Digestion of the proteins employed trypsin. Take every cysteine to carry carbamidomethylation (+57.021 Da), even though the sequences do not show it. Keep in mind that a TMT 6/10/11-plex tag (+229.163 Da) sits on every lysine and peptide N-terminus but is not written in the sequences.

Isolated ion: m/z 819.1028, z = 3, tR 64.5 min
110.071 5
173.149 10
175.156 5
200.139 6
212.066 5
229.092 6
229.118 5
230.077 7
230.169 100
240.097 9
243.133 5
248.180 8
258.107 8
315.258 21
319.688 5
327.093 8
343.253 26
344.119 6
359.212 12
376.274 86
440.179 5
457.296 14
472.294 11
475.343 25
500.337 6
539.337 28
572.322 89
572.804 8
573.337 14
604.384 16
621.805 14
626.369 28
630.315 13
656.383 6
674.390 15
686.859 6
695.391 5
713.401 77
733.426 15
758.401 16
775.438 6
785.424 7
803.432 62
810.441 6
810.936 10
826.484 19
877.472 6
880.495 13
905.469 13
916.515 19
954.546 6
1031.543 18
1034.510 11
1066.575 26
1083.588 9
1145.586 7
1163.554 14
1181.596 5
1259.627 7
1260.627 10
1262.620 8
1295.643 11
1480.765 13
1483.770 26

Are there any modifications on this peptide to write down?
No modifications to list.

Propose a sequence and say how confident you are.
ELTTEIDNNIEQISSYK (confidence 0.99)

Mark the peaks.
internal NN = 229.09; internal ID = 229.12; internal DN = 230.08; whole tag = 230.17; internal EQ-H2O = 240.10; internal EI = 243.13; internal EQ = 258.11; internal DNN = 344.12; b1+ = 359.21; y1+ = 376.27; b2+ = 472.29; y2+ = 539.34; b3+ = 573.34; y3+ = 626.37; b4-H2O+ = 656.38; b4+ = 674.39; y4-H2O+ = 695.39; y4+ = 713.40; a5+ = 775.44; b5-H2O+ = 785.42; b5+ = 803.43; y5+ = 826.48; b6+ = 916.52; y6+ = 954.55; b7+ = 1031.54; y7+ = 1083.59; b8+ = 1145.59; b9+ = 1259.63; b9+ M+1 = 1260.63

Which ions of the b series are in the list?
b1, b2, b3, b4, b5, b6, b7, b8 and b9.

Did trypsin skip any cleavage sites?
No site was missed.

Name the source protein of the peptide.
Keratin, type I cytoskeletal 10 (KRT10, P13645), residues 346 to 362.

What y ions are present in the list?
y1, y2, y3, y4, y5, y6 and y7.